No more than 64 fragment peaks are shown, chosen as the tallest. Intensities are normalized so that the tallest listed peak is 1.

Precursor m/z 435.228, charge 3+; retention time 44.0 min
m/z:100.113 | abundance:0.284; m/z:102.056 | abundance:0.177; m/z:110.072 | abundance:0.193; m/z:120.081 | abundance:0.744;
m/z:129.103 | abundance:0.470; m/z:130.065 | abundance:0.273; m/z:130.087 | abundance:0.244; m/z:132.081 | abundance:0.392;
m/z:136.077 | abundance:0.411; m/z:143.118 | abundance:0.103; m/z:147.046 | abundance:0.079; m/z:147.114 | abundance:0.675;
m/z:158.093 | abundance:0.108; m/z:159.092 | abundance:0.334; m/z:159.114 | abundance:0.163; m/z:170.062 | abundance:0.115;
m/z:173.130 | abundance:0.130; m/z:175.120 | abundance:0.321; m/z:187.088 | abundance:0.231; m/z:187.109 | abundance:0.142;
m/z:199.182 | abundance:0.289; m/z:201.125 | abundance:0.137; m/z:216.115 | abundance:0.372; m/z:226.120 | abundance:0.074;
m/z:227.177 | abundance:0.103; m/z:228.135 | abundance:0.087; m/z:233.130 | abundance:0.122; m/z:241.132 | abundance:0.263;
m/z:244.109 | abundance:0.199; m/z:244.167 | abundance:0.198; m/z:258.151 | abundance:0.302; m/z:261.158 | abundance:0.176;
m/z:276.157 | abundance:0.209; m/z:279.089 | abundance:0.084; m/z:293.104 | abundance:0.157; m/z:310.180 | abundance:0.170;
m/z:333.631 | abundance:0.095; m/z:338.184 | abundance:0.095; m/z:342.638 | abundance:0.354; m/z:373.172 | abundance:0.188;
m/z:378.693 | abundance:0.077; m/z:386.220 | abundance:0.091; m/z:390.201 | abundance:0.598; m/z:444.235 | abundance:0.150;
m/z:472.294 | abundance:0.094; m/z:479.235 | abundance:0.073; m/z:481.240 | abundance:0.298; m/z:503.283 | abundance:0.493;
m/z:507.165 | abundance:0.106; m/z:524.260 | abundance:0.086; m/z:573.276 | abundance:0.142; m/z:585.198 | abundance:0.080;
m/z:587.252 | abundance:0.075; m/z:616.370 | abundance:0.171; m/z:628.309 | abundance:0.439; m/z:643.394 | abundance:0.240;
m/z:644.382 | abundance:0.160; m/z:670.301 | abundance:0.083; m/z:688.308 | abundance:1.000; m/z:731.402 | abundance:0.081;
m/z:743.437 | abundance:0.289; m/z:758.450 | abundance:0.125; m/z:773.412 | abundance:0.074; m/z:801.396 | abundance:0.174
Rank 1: TRWEDLINEK - 99%
PTMs: none
Molecular formula: C57H90N16O19
Share of listed intensity explained: 41%
Bond coverage: 8 of 9
Protein match: Asparagine--tRNA ligase, mitochondrial (SLM5, P25345)
Position in protein: 318-327
Organism: Saccharomyces cerevisiae
Order not shown by the fragments: T1-R2
Peak labels: b5 = 688.308 | y1 = 147.114 | y3 = 390.201 | y4 = 503.283 | y1-H2O = 129.103 | imm W = 159.092 | b2 = 258.151 | b2-NH3 = 241.132 | y1-NH3 = 130.087 | y3-NH3++ = 187.088 | y2 = 276.157 | y3-NH3 = 373.172 | imm E = 102.056 | b6 = 801.396 | y5 = 616.370 | b3 = 444.235 | b4 = 573.276 | b5-H2O = 670.301 | y6 = 731.402

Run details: Organism: Saccharomyces cerevisiae. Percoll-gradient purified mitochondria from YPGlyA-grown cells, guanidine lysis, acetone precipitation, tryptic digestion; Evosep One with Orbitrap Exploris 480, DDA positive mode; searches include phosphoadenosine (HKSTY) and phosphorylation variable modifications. Recorded for this sample: material: mitochondria; genotype: fmp40 deletion; method: Orbitrap Exploris 480, DDA positive mode. Protein cleavage by trypsin. Fragmentation mode: HCD.